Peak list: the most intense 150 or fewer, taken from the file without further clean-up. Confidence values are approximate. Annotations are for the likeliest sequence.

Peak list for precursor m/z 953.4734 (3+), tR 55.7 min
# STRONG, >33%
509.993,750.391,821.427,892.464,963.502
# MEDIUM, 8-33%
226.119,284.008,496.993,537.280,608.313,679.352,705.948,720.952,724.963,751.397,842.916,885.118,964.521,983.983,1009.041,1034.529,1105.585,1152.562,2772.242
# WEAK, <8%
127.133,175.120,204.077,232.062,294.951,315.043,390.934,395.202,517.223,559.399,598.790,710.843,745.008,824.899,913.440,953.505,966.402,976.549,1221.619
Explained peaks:
175.120  y1
226.119  int PQ
395.202  y3
537.280  y5
608.313  y6
679.352  y7
750.391  y8
751.397  y8 13C
821.427  y9
892.464  y10
963.502  y11
983.983  b21^2+
1034.529  y12
1105.585  y13
1152.562  b12
1221.619  b13-H2O
Best hit: SPGAAYAGLHNISPQMSAAAAAAAAAAAYGR
Est. probability: 0.90
Modified residues: none
Elemental formula: C123H192N38O39S
Precursor error: +1.9 ppm
Intensity explained: 49%
From protein: Transducin-like enhancer protein 4 (TLE4, Q04727)
Taxon: Homo sapiens
Neutral mass: 2857.398 Da
Residues whose order the peaks leave open: S1-I12, S13-A18, Y29-G30

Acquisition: The sample material stems from Homo sapiens. Fragmentation used: HCD.